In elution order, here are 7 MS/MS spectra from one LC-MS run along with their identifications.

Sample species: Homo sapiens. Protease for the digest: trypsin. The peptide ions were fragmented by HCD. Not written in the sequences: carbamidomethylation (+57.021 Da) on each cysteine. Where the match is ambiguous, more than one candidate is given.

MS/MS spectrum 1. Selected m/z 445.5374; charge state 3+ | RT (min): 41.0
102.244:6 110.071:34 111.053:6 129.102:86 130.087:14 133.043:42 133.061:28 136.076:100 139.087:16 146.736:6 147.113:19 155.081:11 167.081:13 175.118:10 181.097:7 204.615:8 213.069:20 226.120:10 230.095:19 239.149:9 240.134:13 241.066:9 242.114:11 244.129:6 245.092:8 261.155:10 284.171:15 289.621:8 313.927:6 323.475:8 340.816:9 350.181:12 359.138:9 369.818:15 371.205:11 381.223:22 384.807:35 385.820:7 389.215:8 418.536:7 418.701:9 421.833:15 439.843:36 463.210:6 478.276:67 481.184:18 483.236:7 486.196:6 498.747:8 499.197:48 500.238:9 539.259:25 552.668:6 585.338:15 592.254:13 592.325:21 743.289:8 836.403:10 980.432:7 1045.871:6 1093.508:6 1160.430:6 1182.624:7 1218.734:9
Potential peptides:
1. CPPGSPM[+15.9949]NPPHK | firm, 99%
Modifications: oxidation on M7; Molecular formula: C56H87N17O17S2; Intensity explained: 45%; Precursor neutral mass: 1333.590 Da; Residues the ladder does not order: C1-P2, P3-S5, P6-M7
Fragment annotation: 110.07 [imm. H] | 129.10 [y1-H2O] | 130.09 [y1-NH3] | 133.04 [a1] | 147.11 [y1] | 230.10 [a2] | 242.11 [int(PGS)] | 284.17 [y2] | 359.14 [int(PM[+15.9949]N)] | 381.22 [y3] | 418.70 [y7^2] | 478.28 [y4] | 481.18 [b5-H2O] | 499.20 [b5] | 539.26 [y10^2] | 592.33 [y5] | 743.29 [b7] | 836.40 [y7]

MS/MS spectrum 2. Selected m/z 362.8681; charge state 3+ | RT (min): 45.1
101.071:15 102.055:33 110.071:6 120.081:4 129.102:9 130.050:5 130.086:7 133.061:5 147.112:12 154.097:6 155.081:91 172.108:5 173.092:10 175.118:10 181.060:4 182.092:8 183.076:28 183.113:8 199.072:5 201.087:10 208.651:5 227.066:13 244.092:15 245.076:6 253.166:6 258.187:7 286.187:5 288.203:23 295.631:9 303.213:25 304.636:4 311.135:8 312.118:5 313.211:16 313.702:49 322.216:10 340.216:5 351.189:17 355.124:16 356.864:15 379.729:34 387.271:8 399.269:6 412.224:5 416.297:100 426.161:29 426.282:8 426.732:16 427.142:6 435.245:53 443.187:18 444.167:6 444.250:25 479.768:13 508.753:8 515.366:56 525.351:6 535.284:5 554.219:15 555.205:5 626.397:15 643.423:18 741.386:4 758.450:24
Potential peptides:
1. QAEDQVLRK | firm, 99%
Modifications: none; Molecular formula: C45H79N15O16; Intensity explained: 69%; Precursor neutral mass: 1085.582 Da; Residues the ladder does not order: none
Fragment annotation: 101.07 [a1] | 102.06 [imm. E] | 129.10 [y1-H2O] | 130.09 [y1-NH3] | 147.11 [y1] | 172.11 [a2] | 173.09 [int(AE-CO)] | 182.09 [b2-H2O] | 183.08 [b2-NH3] | 201.09 [int(AE)] | 208.65 [y3^2] | 227.07 [int(ED-H2O)] | 244.09 [int(DQ)] | 245.08 [int(ED)] | 258.19 [y4^2] | 286.19 [y2-NH3] | 303.21 [y2] | 311.14 [b3-H2O] | 312.12 [b3-NH3] | 313.70 [y5-NH3^2] | 322.22 [y5^2] | 356.86 [precursor-H2O^3] | 379.73 [y6^2] | 399.27 [y3-NH3] | 416.30 [y3] | 426.16 [b4-H2O] | 427.14 [b4-NH3] | 435.25 [y7-H2O^2] | 444.17 [b4] | 444.25 [y7^2] | 479.77 [y8^2] | 515.37 [y4] | 554.22 [b5-H2O] | 555.21 [b5-NH3] | 626.40 [y5-NH3] | 643.42 [y5] | 758.45 [y6]

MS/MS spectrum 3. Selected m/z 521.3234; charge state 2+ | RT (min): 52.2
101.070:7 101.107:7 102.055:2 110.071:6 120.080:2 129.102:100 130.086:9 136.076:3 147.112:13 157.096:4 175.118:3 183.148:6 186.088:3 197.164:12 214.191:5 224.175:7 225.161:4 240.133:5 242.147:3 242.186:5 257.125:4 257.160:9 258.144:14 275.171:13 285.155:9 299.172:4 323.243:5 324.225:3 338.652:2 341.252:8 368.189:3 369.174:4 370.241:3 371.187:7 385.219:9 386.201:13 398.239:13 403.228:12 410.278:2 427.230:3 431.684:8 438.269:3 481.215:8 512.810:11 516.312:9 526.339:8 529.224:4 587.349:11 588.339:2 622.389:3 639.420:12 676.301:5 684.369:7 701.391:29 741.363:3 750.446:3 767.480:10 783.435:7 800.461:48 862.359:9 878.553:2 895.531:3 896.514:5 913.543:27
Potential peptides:
1. KLVNAIQQK | firm, 99%
Modifications: none; Molecular formula: C46H84N14O13; Intensity explained: 82%; Precursor neutral mass: 1040.632 Da; Residues the ladder does not order: none
Fragment annotation: 101.07 [imm. Q] | 101.11 [a1] | 129.10 [y1-H2O] | 130.09 [y1-NH3] | 147.11 [y1] | 186.09 [int(NA)] | 214.19 [a2] | 224.18 [b2-H2O] | 225.16 [b2-NH3] | 242.15 [int(IQ)] | 242.19 [b2] | 257.13 [int(QQ)] | 257.16 [y2-H2O] | 258.14 [y2-NH3] | 275.17 [y2] | 285.16 [int(VNA)] | 299.17 [int(NAI)] | 323.24 [b3-H2O] | 324.23 [b3-NH3] | 341.25 [b3] | 385.22 [y3-H2O] | 386.20 [y3-NH3] | 398.24 [int(LVNA)] | 403.23 [y3] | 427.23 [int(NAIQ)] | 438.27 [b4-NH3] | 512.81 [precursor-NH3^2] | 516.31 [y4] | 526.34 [b5] | 587.35 [y5] | 622.39 [b6-NH3] | 639.42 [b6] | 684.37 [y6-NH3] | 701.39 [y6] | 750.45 [b7-NH3] | 767.48 [b7] | 783.44 [y7-NH3] | 800.46 [y7] | 895.53 [b8] | 896.51 [y8-NH3] | 913.54 [y8]

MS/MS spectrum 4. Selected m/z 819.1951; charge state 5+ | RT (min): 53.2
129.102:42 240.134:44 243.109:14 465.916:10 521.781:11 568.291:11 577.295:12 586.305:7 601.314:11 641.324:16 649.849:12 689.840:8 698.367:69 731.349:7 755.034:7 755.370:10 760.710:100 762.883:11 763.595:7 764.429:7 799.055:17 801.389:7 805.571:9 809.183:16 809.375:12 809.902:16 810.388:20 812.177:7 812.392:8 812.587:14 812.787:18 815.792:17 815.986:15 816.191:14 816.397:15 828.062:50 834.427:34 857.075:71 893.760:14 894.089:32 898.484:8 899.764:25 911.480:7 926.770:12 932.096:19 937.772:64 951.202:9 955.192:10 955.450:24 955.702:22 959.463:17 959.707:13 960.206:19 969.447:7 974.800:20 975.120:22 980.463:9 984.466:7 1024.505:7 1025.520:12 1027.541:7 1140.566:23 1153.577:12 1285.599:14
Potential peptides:
1. EKPKEVAENQQNQSSDPEEEKGSQPPPAAESQSSLRR | good, 90%
Modifications: none; Molecular formula: C167H271N53O67; Intensity explained: 60%; Precursor neutral mass: 4090.939 Da; Residues the ladder does not order: E1-E8, N12-S15, P27-R37
Fragment annotation: 240.13 [b2-H2O] | 243.11 [int(NQ)] | 465.92 [y13^3] | 568.29 [b10-H2O^2] | 577.30 [b10^2] | 601.31 [y11^2] | 641.32 [b11^2] | 649.85 [y12^2] | 689.84 [b12-NH3^2] | 698.37 [y13^2] | 760.71 [y21^3] | 764.43 [b7-H2O] | 799.06 [y22^3] | 815.79 [precursor-NH3^5] | 815.99 [precursor-NH3^5 M+1] | 816.19 [precursor-NH3^5 M+2] | 816.40 [precursor-NH3^5 M+3] | 828.06 [b22^3] | 834.43 [y16^2] | 857.08 [b23^3] | 898.48 [y17^2] | 911.48 [b8] | 932.10 [b25^3] | 937.77 [y26^3] | 955.45 [b17^2] | 980.46 [y27^3] | 1025.52 [b9] | 1140.57 [y21^2] | 1153.58 [b10]

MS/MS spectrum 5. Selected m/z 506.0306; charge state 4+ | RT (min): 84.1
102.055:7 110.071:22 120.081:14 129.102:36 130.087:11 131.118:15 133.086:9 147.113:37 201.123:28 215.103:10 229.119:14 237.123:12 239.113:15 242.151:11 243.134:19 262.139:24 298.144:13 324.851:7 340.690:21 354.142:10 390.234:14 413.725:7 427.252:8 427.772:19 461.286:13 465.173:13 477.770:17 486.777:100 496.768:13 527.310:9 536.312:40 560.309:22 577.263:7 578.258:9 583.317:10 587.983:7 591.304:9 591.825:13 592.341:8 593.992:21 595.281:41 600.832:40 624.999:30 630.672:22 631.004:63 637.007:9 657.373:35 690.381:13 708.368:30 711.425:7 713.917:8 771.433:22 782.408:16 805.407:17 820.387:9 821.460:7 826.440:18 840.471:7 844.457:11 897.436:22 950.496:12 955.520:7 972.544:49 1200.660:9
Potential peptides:
1. LQTHDIIEVPTRLDKDK | firm, 99%
Modifications: none; Molecular formula: C88H149N25O29; Intensity explained: 64%; Precursor neutral mass: 2020.093 Da; Residues the ladder does not order: L1-Q2, P10-D14
Fragment annotation: 102.06 [imm. E] | 110.07 [imm. H] | 129.10 [y1-H2O] | 130.09 [y1-NH3] | 147.11 [y1] | 201.12 [int(DI-CO)] | 229.12 [int(DI)] | 239.11 [int(TH)] | 242.15 [b2] | 243.13 [int(IE)] | 262.14 [y2] | 298.14 [b5^2] | 324.85 [y8^3] | 354.14 [int(THD)] | 390.23 [y3] | 477.77 [y8-H2O^2] | 486.78 [y8^2] | 527.31 [y9-H2O^2] | 536.31 [y9^2] | 560.31 [y14^3] | 578.26 [b5-NH3] | 583.32 [int(PTRLD)] | 591.83 [y10-H2O^2] | 593.99 [y15^3] | 595.28 [b5] | 600.83 [y10^2] | 657.37 [y11^2] | 708.37 [b6] | 713.92 [y12^2] | 771.43 [y13^2] | 821.46 [b7] | 950.50 [b8] | 955.52 [y8-NH3] | 972.54 [y8] | 1200.66 [y10]

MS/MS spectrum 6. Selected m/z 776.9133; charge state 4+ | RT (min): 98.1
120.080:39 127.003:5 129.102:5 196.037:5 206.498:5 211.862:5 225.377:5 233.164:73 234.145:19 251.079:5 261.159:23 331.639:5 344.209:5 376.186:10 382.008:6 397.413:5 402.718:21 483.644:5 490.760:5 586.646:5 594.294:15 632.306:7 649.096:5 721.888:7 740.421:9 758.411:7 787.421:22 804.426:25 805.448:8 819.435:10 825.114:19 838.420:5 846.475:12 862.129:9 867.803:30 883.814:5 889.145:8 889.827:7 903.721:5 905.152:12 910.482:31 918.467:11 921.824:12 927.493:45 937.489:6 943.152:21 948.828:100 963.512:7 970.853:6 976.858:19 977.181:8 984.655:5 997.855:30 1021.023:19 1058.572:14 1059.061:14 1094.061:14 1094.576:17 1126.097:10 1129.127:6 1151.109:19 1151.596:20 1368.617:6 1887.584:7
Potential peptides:
1. LFDQQLSPGLRPRPQVPGEANPINM[+15.9949]VSK | good, 90%
Modifications: oxidation on M25; Molecular formula: C136H222N40O41S; Intensity explained: 56%; Precursor neutral mass: 3103.624 Da; Residues the ladder does not order: P8-E19, P22-I23, N24-V26, S27-K28
Fragment annotation: 120.08 [imm. F] | 129.10 [y1-H2O] | 233.16 [a2] | 234.15 [y2] | 261.16 [b2] | 376.19 [b3] | 402.72 [y7^2] | 594.29 [y5] | 632.31 [b5] | 758.41 [y21^3] | 787.42 [y22^3] | 804.43 [y7] | 825.11 [y23^3] | 867.80 [y24^3] | 910.48 [y25^3] | 918.47 [y8] | 948.83 [y26^3] | 997.86 [y27^3] | 1058.57 [b19^2] | 1151.11 [b21^2]

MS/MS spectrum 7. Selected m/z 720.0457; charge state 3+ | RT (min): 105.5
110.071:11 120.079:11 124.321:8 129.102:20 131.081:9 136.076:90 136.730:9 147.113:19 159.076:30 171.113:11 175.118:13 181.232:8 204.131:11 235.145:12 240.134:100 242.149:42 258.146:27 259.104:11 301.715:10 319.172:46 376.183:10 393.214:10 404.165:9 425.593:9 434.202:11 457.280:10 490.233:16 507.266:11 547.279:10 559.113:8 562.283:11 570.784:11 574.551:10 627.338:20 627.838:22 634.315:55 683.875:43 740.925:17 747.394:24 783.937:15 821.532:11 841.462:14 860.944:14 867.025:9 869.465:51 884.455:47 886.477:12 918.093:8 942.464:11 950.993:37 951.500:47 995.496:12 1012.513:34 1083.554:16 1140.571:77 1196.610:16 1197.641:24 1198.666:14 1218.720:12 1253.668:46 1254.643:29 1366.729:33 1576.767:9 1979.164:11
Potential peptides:
1. ASVYGNSILIQQHISIDGSR | firm, 99%
Modifications: none; Molecular formula: C93H152N28O31; Intensity explained: 71%; Precursor neutral mass: 2157.115 Da; Residues the ladder does not order: A1-S2, G5-N6, S7-I8, G18-S19
Fragment annotation: 110.07 [imm. H] | 131.08 [a2] | 136.08 [imm. Y] | 159.08 [b2] | 175.12 [y1] | 240.13 [b3-H2O] | 242.15 [int(IQ)] | 258.15 [b3] | 259.10 [int(GNS)] | 319.17 [y3] | 434.20 [y4] | 507.27 [int(IQQH)] | 547.28 [y5] | 562.28 [y10-NH3^2] | 570.78 [y10^2] | 627.34 [y11^2] | 627.84 [y11^2 M+1] | 634.32 [y6] | 683.88 [y12^2] | 747.39 [y7] | 783.94 [y14^2] | 860.94 [y16-NH3^2] | 869.47 [y16^2] | 884.46 [y8] | 950.99 [y17^2] | 951.50 [y17^2 M+1] | 995.50 [y9-NH3] | 1012.51 [y9] | 1140.57 [y10] | 1253.67 [y11] | 1366.73 [y12]